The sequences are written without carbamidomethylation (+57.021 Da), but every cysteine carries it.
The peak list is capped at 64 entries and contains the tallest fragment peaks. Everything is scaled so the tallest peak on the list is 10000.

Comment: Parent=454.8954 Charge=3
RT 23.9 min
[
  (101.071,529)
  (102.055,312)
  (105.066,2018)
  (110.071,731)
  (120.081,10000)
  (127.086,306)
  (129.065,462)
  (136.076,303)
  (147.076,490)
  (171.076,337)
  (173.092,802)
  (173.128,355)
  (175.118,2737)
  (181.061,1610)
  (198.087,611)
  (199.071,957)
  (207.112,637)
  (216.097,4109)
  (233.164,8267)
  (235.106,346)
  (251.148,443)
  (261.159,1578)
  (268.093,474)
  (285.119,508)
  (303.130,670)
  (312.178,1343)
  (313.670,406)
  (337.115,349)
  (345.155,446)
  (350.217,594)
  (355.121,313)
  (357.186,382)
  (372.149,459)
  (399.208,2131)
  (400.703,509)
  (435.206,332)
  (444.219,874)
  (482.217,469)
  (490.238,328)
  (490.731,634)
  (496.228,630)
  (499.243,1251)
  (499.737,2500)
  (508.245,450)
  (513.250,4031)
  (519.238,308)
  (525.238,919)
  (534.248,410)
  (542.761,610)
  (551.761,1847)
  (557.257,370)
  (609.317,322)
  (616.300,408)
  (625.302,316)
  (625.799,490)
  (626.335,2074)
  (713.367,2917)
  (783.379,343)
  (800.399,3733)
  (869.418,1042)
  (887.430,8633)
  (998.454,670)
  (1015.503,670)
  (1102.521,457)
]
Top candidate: LFSQSSSLNSHR - 0.99
Formula: C57H91N19O20
Theoretical neutral mass: 1361.6688 Da
Error: -3.2 ppm
Cleavages seen: 11 of 11
Explained peaks: F immonium (120.081) | y8 (887.430) | a2 (233.164) | int(SQ) (216.097) | y4 (513.250) | y7 (800.399) | y6 (713.367) | y1 (175.118) | y9-NH3++ (499.737) | y3 (399.208) | y5 (626.335) | y10++ (551.761) | b2 (261.159) | y2 (312.178) | y9-H2O++ (499.243) | y8-H2O (869.418) | y8++ (444.219) | H immonium (110.071) | int(SQS) (303.130) | y9-NH3 (998.454) | int(FS-CO) (207.112) | y4-NH3 (496.228) | int(SQ-H2O) (198.087) | y10-H2O++ (542.761) | Q immonium (101.071) | y7++ (400.703) | int(SQS-H2O) (285.119) | y10 (1102.521) | y9++ (508.245) | y5++ (313.670) | y6++ (357.186) | int(FS) (235.106) | y7-NH3 (783.379) | y11++ (625.302)

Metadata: Peptides were fragmented with HCD. Origin: chemical peptide synthesis.